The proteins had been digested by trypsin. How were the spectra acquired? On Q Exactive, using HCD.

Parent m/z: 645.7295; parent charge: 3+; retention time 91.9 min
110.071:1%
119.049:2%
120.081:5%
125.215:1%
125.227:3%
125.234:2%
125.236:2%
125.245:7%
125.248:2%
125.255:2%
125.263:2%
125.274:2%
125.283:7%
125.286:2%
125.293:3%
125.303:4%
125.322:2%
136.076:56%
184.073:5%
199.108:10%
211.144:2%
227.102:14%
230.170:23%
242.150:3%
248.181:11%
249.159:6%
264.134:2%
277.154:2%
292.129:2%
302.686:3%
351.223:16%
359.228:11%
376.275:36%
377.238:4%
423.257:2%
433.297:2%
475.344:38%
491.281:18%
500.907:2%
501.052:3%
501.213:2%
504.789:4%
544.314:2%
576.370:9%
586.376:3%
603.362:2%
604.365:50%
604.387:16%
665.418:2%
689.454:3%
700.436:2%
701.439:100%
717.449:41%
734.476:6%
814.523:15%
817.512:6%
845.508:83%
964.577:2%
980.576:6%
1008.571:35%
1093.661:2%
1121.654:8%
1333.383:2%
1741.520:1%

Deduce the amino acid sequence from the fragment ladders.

Given a precursor m/z of 645.7295 and a charge of 3+, the neutral mass equals 1934.167 Da.

y ions in order from the C-terminus, measured from water plus a proton (19.018):
y1 376.275: +357.257 = K(+229.16)
y2 475.344: +99.069 = V
y3 604.387: +129.043 = E
y4 701.439: +97.052 = P
y5 814.523: +113.084 = L/I
What is left from the last y ion to MH+: 1120.65 = an unassigned stretch

Reading from the N-terminal end, the b series starts at a proton (1.007):
b1 377.238: +376.231 = F with the terminal +229.16
b2 491.281: +114.043 = N
b3 604.365: +113.084 = L/I
b4 717.449: +113.084 = L/I
b5 845.508: +128.059 = Q
b6 1008.571: +163.063 = Y
b7 1121.654: +113.083 = L/I

Matched peptide: (tmt)-FNLLQYILPEVK(tmt). Calculated mass: 1934.165 Da. Note that the steps do not separate L from I.

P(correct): 0.99
Marked peaks: 120.081 -> imm. F | 136.076 -> imm. Y | 199.108 -> int(PE-CO) | 211.144 -> int(LP) | 227.102 -> int(PE) | 230.170 -> intact tag | 242.150 -> int(LQ) | 249.159 -> int(YI-CO) | 264.134 -> int(QY-CO) | 277.154 -> int(YI) | 292.129 -> int(QY) | 351.223 -> y4^2 | 376.275 -> y1 | 377.238 -> b1 | 475.344 -> y2 | 491.281 -> b2 | 576.370 -> a3 | 586.376 -> y3-H2O | 604.365 -> b3 | 604.387 -> y3 | 689.454 -> a4 | 701.439 -> y4 | 717.449 -> b4 | 814.523 -> y5 | 817.512 -> a5 | 845.508 -> b5 | 980.576 -> a6 | 1008.571 -> b6 | 1093.661 -> a7 | 1121.654 -> b7